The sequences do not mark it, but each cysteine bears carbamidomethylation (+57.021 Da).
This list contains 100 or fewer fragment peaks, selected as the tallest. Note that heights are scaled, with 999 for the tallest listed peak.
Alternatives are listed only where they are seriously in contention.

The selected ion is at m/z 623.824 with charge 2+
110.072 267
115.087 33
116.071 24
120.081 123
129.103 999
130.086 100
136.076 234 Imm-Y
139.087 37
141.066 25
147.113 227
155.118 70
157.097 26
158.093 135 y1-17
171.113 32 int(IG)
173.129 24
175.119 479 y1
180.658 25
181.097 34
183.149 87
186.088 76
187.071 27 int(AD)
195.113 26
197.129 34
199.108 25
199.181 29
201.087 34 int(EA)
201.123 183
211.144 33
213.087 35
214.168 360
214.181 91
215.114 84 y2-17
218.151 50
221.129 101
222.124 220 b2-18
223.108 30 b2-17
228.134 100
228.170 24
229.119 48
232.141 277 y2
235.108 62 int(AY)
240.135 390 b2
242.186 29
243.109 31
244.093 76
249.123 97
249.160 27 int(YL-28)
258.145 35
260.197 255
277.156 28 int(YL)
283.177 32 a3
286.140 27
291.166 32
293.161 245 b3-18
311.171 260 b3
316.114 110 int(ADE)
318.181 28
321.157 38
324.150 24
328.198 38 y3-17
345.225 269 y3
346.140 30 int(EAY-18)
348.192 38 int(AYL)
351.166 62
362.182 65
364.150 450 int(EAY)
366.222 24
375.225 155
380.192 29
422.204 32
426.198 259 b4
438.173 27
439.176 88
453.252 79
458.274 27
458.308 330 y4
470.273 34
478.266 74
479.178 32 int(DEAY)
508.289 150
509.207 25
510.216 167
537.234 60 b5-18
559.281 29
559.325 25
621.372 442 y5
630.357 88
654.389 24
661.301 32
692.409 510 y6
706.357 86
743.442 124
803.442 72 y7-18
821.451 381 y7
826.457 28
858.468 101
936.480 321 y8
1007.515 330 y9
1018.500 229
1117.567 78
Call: [Gln->pyro-Glu]-QKADEAYLIGR
Probability: 99%
Modified residues: cyclisation to pyroglutamate on the N-terminus | Molecular formula: C55H87N15O18 | Calculated mass: 1245.6354 Da | Explained intensity: 52% | Bond coverage: 9 of 10 | Precursor neutral mass: 1245.633 Da | Stretches of unproven order: Q1-K2

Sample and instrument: The sample: material: SDS-PAGE gel band of immunoprecipitate; treatment: immunoprecipitation with monoclonal antibody; extract: antibody pull-down, in-gel digest. Digestion of the proteins employed trypsin. Method used for fragmentation: HCD.